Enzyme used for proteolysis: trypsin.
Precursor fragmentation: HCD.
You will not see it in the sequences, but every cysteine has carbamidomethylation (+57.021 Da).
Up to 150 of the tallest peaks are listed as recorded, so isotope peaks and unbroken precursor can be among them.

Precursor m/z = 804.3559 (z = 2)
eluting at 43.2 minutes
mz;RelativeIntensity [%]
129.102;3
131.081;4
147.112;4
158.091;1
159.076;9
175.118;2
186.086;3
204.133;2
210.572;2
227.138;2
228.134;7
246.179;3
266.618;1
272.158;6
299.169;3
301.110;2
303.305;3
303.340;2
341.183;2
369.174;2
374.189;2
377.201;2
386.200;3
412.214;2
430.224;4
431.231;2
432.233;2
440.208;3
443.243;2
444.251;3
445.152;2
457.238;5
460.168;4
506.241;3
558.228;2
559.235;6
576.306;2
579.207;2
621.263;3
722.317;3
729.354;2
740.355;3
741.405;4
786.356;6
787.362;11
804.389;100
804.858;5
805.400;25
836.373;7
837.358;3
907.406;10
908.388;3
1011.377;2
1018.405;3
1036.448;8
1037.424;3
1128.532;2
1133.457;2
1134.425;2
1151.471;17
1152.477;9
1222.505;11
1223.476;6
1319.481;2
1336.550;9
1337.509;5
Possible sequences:
1. SALNADEANTDETEK (0.99)
Modified residues: none
Molecular formula: C63H102N18O31
Theoretical neutral mass: 1606.6958 Da
Mass error: +0.9 ppm
Precursor neutral mass: 1606.697 Da
Annotated peaks: y1-H2O = 129.102, a2 = 131.081, y1 = 147.112, internal-NA-CO = 158.091, b2 = 159.076, internal-NA = 186.086, internal-LN = 228.134, b3 = 272.158, internal-ALN = 299.169, b4-NH3 = 369.174, y3 = 377.201, b4 = 386.200, b5-NH3 = 440.208, b5 = 457.238, internal-NTDE = 460.168, y4 = 506.241, y5 = 621.263, y6 = 722.317, y7 = 836.373, y8 = 907.406, y9 = 1036.448, y10-H2O = 1133.457, y10-NH3 = 1134.425, y10 = 1151.471, y10 iso1 = 1152.477, y11 = 1222.505, y12 = 1336.550